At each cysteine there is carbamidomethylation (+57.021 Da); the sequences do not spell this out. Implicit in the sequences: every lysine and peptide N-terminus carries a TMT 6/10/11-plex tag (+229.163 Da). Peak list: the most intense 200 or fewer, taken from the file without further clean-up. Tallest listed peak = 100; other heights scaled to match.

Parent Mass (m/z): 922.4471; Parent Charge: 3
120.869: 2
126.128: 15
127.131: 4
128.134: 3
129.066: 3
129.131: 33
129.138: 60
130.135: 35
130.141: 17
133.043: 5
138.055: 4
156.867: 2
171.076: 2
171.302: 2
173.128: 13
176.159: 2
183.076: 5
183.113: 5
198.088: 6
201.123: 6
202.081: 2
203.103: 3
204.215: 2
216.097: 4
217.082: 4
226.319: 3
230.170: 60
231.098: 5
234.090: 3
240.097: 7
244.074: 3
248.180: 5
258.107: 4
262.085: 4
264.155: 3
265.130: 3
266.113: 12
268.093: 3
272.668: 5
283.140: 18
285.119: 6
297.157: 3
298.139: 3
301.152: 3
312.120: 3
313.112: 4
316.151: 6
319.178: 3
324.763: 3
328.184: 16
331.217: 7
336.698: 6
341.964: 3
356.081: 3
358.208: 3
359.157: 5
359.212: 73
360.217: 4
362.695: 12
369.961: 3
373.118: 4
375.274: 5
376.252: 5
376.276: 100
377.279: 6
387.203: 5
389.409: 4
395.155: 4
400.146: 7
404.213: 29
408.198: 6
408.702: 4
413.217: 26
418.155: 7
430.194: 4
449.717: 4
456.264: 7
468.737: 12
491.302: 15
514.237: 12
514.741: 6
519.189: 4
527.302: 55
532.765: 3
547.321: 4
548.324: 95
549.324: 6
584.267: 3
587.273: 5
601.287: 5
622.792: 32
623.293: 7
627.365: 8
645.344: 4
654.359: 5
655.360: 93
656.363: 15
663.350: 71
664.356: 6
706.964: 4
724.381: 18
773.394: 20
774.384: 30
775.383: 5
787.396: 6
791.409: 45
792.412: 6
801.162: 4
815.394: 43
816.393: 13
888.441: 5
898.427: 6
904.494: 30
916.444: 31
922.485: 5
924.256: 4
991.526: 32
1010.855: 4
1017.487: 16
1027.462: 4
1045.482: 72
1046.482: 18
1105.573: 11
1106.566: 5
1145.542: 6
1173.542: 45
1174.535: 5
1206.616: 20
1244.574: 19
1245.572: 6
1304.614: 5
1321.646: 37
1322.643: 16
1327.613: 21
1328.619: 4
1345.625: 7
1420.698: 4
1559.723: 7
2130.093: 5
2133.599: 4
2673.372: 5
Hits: {"EPAQCTEQATVDTNSLQN[+0.9840]GDK": "99%"}
Mods: deamidation on N18; Cleavages seen: 20 of 20; Protein: Breast carcinoma-amplified sequence 1 (BCAS1, O75363); Protein positions: 521-541; Precursor neutral mass: 2764.319 Da; Stretches of unproven order: none
Peak identities:
ion	m/z
y1	376.276
y2	491.302
y3	548.324
y4	663.350
y5	791.409
y6	904.494
y7	991.526
y8	1105.573
y9	1206.616
y10	1321.646
b1	359.212
b2	456.264
b3	527.302
b4	655.360
b5	815.394
b6	916.444
b7	1045.482
b8	1173.542
b9	1244.574
b10	1345.625
b12	1559.723
y4-H2O	645.344
y5-H2O	773.394
y5-NH3	774.384
y5-H2O^2+	387.203
y10-NH3	1304.614
b6-H2O	898.427
b10-H2O	1327.613
a1	331.217
a4	627.365
a5	787.396
a6	888.441
a7	1017.487
a8	1145.542
internal TV-CO	173.128
internal TV-H2O	183.113
internal TN-H2O	198.088
internal TV	201.123
internal NS	202.081
internal TE-CO	203.103
internal TN	216.097
internal DT	217.082
internal TE	231.098
internal CT-CO	234.090
internal EQ-H2O	240.097
internal CT-H2O	244.074
internal EQ	258.107
internal CT	262.085
internal QAT-H2O	283.140
internal PAQ	297.157
internal TVD-H2O	298.139
internal QAT	301.152
internal TVD	316.151
internal TEQ	359.157
internal DTNS	418.155
internal TEQA	430.194
internal QCTE	519.189
imm C(cam)	133.043
tag ion	230.170
reporter ion	126.128
reporter ion	127.131
reporter ion	128.134
reporter ion	129.131
reporter ion	129.138
reporter ion	130.135
reporter ion	130.141
b1 13C	360.217
y1 13C	377.279
y3 13C	549.324
b4 13C	656.363
y4 13C	664.356
y5-NH3 13C	775.383
y5 13C	792.412
b5 13C	816.393
b7 13C	1046.482
b8 13C	1174.535
b9 13C	1245.572
y10 13C	1322.643
b10-H2O 13C	1328.619

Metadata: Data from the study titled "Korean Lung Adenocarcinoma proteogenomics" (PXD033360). The sample under study is from Homo sapiens. Recorded for this sample: material: lung tissue; clinical group: never-smoker lung adenocarcinoma without EGFR or ALK alteration; extract: tryptic peptides, high-pH reversed-phase fraction, global proteome; fraction: 2. Digested with trypsin. Instrument used: Q Exactive. Fragmentation used: HCD.